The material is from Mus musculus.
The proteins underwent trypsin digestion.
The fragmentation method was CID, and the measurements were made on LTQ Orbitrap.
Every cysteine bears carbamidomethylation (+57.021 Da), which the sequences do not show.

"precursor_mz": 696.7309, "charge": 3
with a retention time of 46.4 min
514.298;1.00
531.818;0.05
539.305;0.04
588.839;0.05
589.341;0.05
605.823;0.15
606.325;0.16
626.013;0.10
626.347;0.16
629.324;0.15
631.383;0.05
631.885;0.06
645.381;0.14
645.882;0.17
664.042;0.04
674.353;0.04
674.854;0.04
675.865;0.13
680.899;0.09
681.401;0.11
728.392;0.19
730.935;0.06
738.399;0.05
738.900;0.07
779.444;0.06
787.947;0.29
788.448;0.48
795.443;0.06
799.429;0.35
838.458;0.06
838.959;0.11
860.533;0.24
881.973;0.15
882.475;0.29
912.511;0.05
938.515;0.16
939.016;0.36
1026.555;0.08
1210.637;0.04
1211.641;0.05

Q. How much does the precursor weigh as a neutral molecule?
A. 2087.171 Da; that is (m/z − 1.00728) times 3.

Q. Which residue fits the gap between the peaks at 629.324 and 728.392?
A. A residue mass of 99.068, that of valine (V), matches the observed gap of 99.068.

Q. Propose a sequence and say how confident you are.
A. VLLSSLKHPSNIAVDPIER
Chance of being right: 99%

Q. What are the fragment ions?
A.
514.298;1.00 y4
531.818;0.05 b10^2
539.305;0.04 none
588.839;0.05 b11^2
589.341;0.05 b11^2 13C
605.823;0.15 y11^2
606.325;0.16 y11^2 13C
626.013;0.10 y17^3
626.347;0.16 y17^3 13C
629.324;0.15 y5
631.383;0.05 none
631.885;0.06 none
645.381;0.14 b12^2
645.882;0.17 b12^2 13C
664.042;0.04 none
674.353;0.04 y12^2
674.854;0.04 y12^2 13C
675.865;0.13 none
680.899;0.09 b13^2
681.401;0.11 b13^2 13C
728.392;0.19 y6
730.935;0.06 none
738.399;0.05 y13^2
738.900;0.07 y13^2 13C
779.444;0.06 none
787.947;0.29 b15^2
788.448;0.48 b15^2 13C
795.443;0.06 none
799.429;0.35 y7
838.458;0.06 y15^2
838.959;0.11 y15^2 13C
860.533;0.24 b8-18
881.973;0.15 y16^2
882.475;0.29 y16^2 13C
912.511;0.05 y8
938.515;0.16 y17^2
939.016;0.36 y17^2 13C
1026.555;0.08 y9
1210.637;0.04 y11
1211.641;0.05 y11 13C